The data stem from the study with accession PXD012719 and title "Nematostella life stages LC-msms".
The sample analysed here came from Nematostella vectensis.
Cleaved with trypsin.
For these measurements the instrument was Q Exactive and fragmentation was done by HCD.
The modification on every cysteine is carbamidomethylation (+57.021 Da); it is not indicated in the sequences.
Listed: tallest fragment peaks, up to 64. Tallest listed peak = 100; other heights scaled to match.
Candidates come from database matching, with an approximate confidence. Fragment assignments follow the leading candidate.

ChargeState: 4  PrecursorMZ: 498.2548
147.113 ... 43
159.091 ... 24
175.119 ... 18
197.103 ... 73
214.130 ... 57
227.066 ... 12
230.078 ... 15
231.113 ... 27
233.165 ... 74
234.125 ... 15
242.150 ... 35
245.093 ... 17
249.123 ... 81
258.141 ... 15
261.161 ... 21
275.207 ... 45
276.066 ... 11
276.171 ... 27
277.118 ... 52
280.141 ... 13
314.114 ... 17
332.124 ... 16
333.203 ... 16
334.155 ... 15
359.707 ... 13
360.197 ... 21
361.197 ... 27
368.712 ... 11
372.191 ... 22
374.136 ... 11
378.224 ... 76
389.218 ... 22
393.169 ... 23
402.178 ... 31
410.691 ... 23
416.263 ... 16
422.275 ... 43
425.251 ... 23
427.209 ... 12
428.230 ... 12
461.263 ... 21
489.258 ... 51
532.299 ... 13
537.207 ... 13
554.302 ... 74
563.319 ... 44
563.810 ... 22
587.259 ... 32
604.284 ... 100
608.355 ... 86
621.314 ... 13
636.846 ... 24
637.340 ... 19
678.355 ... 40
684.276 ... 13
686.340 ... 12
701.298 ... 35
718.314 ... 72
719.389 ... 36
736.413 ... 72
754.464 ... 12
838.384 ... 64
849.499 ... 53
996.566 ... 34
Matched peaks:
mz,ion
147.11,y_1
275.21,y_2
422.28,y_3
608.36,y_4
736.41,y_5
368.71,y_5^2
849.50,y_6
425.25,y_6^2
996.57,y_7
636.85,y_9^2
214.13,b_2
361.20,b_3
489.26,b_4
604.28,b_5
719.39,y_5-NH3
360.20,y_5-NH3^2
554.30,y_8-H2O^2
197.10,b_2-NH3
587.26,b_5-NH3
701.30,b_6-NH3
333.20,a_3
461.26,a_4
230.08,int. DN
233.17,int. FL-CO
242.15,int. LQ
249.12,int. FE-CO
261.16,int. FL
276.17,int. FK
277.12,int. FE
334.16,int. WF
389.22,int. FLQ
428.23,int. LQW
159.09,imm. W
Rank 1: GRFQDNFEFLQWFKK
P(correct): 99%
Elemental formula: C96H132N24O23
Mass error: +0.2 ppm
Intensity explained: 65%
Bond coverage: 12 of 14
From protein: Microtubule-associated protein RP/EB family member 1 (NEMVEDRAFT_v1g196354, A7RFB4)
Protein's organism: Nematostella vectensis
Neutral mass: 1988.990 Da
Stretches of unproven order: G1-R2, F7-E8